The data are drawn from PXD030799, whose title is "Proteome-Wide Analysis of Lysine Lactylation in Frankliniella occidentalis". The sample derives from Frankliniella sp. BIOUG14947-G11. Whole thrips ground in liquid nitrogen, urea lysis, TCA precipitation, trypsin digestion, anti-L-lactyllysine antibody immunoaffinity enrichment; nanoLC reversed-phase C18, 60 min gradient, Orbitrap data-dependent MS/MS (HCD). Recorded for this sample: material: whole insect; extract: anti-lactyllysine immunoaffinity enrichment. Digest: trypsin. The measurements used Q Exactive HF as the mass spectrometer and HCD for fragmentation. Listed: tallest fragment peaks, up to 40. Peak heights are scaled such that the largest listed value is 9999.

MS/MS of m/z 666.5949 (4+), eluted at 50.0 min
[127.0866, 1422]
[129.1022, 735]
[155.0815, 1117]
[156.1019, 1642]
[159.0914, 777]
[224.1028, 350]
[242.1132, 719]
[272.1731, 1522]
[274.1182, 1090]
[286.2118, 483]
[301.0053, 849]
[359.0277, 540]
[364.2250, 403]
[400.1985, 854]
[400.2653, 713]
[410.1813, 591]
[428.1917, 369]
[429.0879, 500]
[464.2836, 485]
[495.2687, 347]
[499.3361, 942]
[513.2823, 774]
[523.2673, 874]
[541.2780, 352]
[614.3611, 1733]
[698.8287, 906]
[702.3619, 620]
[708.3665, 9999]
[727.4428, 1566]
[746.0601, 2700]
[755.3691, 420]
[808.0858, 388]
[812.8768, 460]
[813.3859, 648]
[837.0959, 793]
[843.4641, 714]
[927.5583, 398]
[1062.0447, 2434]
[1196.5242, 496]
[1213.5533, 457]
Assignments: 272.17 = y2 +PR; 400.27 = y3 +K; 499.34 = y4 +V; 614.36 = y5 +D; 727.44 = y6 +I; 364.23 = y6^2+; 927.56 = y7 +K(+72.02); 464.28 = y7^2+; 1062.04 = y18^2+; 708.37 = y18^3+; 746.06 = y19^3+ +L; 808.09 = y20^3+ +W; 837.10 = y21^3+ +S; 155.08 = b2 +GP; 242.11 = b3 +S; 428.19 = b4 +W; 541.28 = b5 +L; 755.37 = b20^3+; 513.28 = y8-NH3^2+; 224.10 = b3-H2O; 410.18 = b4-H2O; 523.27 = b5-H2O; 127.09 = a2; 400.20 = a4; 274.12 = internal SW; 159.09 = W immonium
Assignment: GPSWLPGRPWTGAEEDK(+72.02)IDVKPR (40%)
Measured neutral mass: 2662.350 Da